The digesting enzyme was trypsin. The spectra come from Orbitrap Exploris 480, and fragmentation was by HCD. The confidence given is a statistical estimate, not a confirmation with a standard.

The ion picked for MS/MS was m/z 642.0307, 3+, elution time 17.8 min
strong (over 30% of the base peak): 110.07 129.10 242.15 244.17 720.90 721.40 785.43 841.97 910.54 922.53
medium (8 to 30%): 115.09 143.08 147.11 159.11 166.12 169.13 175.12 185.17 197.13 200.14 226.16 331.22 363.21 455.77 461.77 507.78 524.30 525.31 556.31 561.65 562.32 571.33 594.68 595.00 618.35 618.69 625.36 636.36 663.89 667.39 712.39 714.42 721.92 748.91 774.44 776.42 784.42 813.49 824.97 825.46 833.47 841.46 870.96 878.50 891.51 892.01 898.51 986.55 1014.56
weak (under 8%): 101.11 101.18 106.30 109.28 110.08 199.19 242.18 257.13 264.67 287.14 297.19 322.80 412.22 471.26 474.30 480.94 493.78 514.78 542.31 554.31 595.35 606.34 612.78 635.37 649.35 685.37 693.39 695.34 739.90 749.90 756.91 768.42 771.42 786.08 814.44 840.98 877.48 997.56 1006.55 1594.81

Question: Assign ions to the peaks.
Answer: y1 at 175.12, y2 at 331.22, y2++ at 166.12, y6 at 785.43, y9++ at 514.78, y10++ at 571.33, y11++ at 635.37, y12++ at 663.89, y13++ at 720.90, y15++ at 841.97, y15+++ at 561.65, y16++ at 891.51, y17+++ at 618.35, b2 at 143.08, b3 at 242.15, b10 at 997.56, y4-NH3 at 542.31, y6-NH3 at 768.42, y10-H2O++ at 562.32, y13-NH3++ at 712.39, y14-H2O++ at 776.42, y15-NH3++ at 833.47, a2 at 115.09, prec-NH3+++ at 636.36, immonium K at 101.11, y17+++ 13C at 618.69, y13++ 13C at 721.40, y16++ 13C at 892.01

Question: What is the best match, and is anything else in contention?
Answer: AAVIENGKITAAPELDRR, 99%